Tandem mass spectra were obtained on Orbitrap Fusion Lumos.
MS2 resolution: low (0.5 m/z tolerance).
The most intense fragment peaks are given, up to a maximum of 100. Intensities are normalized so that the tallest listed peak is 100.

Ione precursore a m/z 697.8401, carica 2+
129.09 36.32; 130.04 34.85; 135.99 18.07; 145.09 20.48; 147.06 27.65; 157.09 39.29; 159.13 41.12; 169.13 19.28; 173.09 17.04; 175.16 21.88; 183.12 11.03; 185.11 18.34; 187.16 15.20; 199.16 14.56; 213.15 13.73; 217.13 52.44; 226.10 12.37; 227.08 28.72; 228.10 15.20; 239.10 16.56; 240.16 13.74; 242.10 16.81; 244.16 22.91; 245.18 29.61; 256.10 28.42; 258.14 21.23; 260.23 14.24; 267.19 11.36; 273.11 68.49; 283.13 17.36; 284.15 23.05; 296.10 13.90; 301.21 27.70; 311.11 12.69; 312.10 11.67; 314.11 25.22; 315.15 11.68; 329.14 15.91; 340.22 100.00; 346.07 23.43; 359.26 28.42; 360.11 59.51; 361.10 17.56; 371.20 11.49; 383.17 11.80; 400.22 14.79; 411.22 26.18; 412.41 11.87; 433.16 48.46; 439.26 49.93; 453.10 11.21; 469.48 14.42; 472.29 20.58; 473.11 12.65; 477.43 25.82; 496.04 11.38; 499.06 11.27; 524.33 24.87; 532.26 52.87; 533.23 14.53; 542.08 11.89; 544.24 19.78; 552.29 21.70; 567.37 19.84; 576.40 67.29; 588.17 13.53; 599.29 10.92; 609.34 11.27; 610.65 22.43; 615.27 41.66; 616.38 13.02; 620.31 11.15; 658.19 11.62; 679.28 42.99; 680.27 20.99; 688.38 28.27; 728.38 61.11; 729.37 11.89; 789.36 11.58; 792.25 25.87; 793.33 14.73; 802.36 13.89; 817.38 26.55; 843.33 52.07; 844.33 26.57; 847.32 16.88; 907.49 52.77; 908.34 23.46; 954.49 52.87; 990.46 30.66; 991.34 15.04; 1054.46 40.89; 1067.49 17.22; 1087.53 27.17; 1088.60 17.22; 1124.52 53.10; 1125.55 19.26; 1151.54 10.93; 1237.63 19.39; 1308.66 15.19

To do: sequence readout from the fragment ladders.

The 2+ precursor ion, m/z 697.8401, has neutral mass 1393.666 Da.

Take water plus a proton (19.018) as the start and read the y series from the C-terminus:
y1 175.16: +156.14 = R
y3 346.07: +170.91 = a gap (could be G + N, in either order)
y4 433.16: +87.09 = S
y5 532.26: +99.10 = V
y6 679.28: +147.02 = maybe F, or M(+15.99)
y7 792.25: +112.97 = L/I
y8 907.49: +115.24 = D
y9 1054.46: +146.97 = F
y10 1151.54: +97.08 = P
From the final y ion to the whole peptide (MH+): 243.13 = a gap (could be D + K/Q, or E + N, or G + W, or R + S, in either order)

For the b series, read from the N-terminus and start from a proton (1.007):
b? 157.09: +156.08 = a gap (could be R, or G + V, in either order)
b? 244.16: +87.07 = S

What the steps support is [156.08 Da]SPFDL[147.02 Da]VS[170.91 Da]R; they leave the rest open. Mass does not tell L from I, so L stands for either.

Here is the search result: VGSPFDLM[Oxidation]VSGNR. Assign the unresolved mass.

VG weighs 156.090, for the gap of 156.08.
M[Oxidation] weighs 147.035, for the gap of 147.02.
GN weighs 171.064, for the gap of 170.91.
The whole peptide comes to 1393.666 Da, against 1393.666 measured.

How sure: 99%
Annotation:
- y1+, 175.16
- y3+, 346.07
- y4+, 433.16
- y5+, 532.26
- y6+, 679.28
- y6++, 340.22
- y7+, 792.25
- y8+, 907.49
- y9+, 1054.46
- y10+, 1151.54
- y10++, 576.40
- b2+, 157.09
- b3+, 244.16
- y3-NH3+, 329.14
- b3-H2O+, 226.10
- a2+, 129.09
- y5+ M+1, 533.23
- y6+ M+1, 680.27
- y7+ M+1, 793.33
- y8+ M+1, 908.34